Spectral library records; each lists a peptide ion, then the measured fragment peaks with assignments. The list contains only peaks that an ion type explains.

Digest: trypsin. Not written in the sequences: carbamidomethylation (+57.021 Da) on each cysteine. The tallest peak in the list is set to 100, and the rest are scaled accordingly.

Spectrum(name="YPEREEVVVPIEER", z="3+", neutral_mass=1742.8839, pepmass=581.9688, mz=[136.076,158.092,171.149,175.119,183.149,199.144,211.144,304.162,322.175,340.186,433.204,546.287,626.320,641.292,643.341,740.358,742.409,776.359,804.354,841.471,875.427,903.422,974.493,1002.488,1073.564,1101.551], I=[27,4,2,13,9,1,2,15,1,1,12,13,4,2,100,9,14,2,17,5,4,32,10,32,7,8], ion=["immonium Y","y1-NH3","internal VV-CO","y1","internal PI-CO","internal VV","internal PI","y2","y5^2","internal PIE","y3","y4","y5-NH3","internal PEREE","y5","internal PEREEV","y6","a6","b6","y7","a7","b7","a8","b8","a9","b9"])
Assignment confidence: 99%